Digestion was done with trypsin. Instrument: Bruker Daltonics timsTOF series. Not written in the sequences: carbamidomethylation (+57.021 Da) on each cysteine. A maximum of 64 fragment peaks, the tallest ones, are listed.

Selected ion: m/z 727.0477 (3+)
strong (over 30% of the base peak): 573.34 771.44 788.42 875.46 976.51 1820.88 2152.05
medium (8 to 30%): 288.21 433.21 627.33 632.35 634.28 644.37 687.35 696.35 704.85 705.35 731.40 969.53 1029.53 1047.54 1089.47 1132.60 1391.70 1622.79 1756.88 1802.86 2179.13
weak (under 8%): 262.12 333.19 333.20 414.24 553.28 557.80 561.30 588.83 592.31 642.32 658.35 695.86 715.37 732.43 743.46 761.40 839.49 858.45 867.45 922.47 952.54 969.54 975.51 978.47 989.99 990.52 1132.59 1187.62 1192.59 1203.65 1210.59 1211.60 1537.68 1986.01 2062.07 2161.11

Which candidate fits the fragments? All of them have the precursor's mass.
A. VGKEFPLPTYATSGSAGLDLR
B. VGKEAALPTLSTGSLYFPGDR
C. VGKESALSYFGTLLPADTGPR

Selected: A, VGKEFPLPTYATSGSAGLDLR.

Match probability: 0.99
Ions assigned: {"288.21": "y2", "573.34": "y5", "644.37": "y6", "731.40": "y7", "788.42": "y8", "875.46": "y9", "976.51": "y10", "1047.54": "y11", "1210.59": "y12", "704.85": "y14++", "761.40": "y15++", "414.24": "b4", "561.30": "b5", "658.35": "b6", "771.44": "b7", "969.54": "b9", "1132.60": "b10", "1203.65": "b11", "1391.70": "b13", "696.35": "b13++", "858.45": "y9-NH3", "1029.53": "y11-H2O", "1192.59": "y12-H2O", "695.86": "y14-H2O++", "2062.07": "y20-H2O", "557.80": "b10-H2O++", "687.35": "b13-H2O++", "2179.13": "precursor", "433.21": "int. PTYA", "1211.60": "y12 isotope"}